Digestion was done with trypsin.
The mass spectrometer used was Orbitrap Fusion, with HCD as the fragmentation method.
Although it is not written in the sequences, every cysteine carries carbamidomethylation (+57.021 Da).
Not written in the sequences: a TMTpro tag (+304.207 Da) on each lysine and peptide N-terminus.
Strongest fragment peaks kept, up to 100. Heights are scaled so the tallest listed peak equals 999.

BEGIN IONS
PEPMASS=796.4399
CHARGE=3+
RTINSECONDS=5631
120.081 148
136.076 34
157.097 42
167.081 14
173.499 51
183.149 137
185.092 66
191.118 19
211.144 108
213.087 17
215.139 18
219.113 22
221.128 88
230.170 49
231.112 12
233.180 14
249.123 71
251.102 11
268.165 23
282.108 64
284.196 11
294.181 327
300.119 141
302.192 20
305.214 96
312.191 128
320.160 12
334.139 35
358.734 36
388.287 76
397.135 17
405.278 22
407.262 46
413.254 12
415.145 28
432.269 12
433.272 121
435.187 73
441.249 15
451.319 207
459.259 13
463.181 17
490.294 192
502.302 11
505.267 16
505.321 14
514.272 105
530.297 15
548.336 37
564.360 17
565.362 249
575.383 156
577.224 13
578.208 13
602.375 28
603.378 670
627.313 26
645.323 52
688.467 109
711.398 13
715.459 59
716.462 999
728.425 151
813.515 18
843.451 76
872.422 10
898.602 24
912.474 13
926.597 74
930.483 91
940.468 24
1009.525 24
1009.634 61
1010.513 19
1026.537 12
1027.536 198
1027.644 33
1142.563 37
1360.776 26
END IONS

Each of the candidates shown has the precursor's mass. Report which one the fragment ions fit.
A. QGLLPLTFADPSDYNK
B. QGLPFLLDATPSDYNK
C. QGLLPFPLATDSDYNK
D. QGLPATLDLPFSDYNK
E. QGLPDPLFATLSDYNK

(A)
Matches (b and y ions) = 16 for A, 11 for B, 10 for C, 8 for D and 8 for E.

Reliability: 0.99
Identified fragments: y(1) = 451.319, y(2) = 565.362, y(3) = 728.425, y(4) = 843.451, y(5) = 930.483, y(6) = 1027.536, y(6)(2+) = 514.272, y(7) = 1142.563, b(1) = 433.272, b(2) = 490.294, b(3) = 603.378, b(4) = 716.462, b(5) = 813.515, b(6) = 926.597, b(7) = 1027.644, b(10) = 1360.776, y(2)-NH3 = 548.336, y(3)-NH3 = 711.398, y(5)-H2O = 912.474, y(6)-H2O = 1009.525, y(6)-NH3 = 1010.513, y(6)-H2O(2+) = 505.267, b(7)-H2O = 1009.634, a(1) = 405.278, a(3) = 575.383, a(4) = 688.467, a(6) = 898.602, int. PS-CO = 157.097, int. PS-H2O = 167.081, int. LP-CO = 183.149, int. PS = 185.092, int. FA-CO = 191.118, int. LP = 211.144, int. DP = 213.087, int. LT = 215.139, int. FA = 219.113, int. TF-CO = 221.128, int. TF-H2O = 231.112, int. TF = 249.123, int. DPS-H2O = 282.108, int. GLL = 284.196, int. PLT-H2O = 294.181, int. DPS = 300.119, int. PLT = 312.191, int. TFA = 320.160, int. FAD = 334.139, int. DPSD = 415.145, int. TFAD = 435.187, int. PLTF = 459.259, int. PSDY = 463.181, int. PLTFA = 530.297, int. PSDYN = 577.224, int. PLTFAD = 645.323, Imm-F = 120.081, Imm-Y = 136.076, intact tag = 305.214